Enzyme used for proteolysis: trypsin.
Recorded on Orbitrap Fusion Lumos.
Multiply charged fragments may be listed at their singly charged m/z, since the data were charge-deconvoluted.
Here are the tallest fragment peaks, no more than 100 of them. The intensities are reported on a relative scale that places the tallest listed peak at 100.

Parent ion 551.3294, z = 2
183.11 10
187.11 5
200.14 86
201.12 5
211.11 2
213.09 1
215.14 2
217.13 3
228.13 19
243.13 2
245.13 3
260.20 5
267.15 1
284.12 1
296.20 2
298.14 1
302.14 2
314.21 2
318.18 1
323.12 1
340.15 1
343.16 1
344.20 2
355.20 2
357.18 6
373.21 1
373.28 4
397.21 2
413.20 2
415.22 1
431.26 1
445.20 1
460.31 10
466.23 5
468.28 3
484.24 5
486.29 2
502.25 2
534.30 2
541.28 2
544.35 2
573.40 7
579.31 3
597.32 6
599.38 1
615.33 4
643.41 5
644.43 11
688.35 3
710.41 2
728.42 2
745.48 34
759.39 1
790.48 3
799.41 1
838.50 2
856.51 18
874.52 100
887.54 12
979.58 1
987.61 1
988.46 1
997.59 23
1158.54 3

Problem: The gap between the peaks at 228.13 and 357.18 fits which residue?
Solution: The residue mass of glutamate (E) is 129.04, which matches the gap of 129.05.

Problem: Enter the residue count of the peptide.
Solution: Residues: 10.

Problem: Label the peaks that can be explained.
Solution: 260.20 y2, 373.28 y3, 460.31 y4, 573.40 y5, 644.43 y6, 745.48 y7, 874.52 y8, 987.61 y9, 228.13 b2, 357.18 b3, 314.21 y6-NH3^2, 856.51 y8-H2O, 211.11 b2-NH3, 340.15 b3-NH3, 200.14 a2, 183.11 int. LS-H2O, 201.12 int. LS, 215.14 int. IE-CO, 243.13 int. IE, 284.12 int. ETA-H2O, 302.14 int. ETA, 373.21 int. TALS, 415.22 int. IETA

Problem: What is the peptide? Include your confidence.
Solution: NIETALSLLK 99%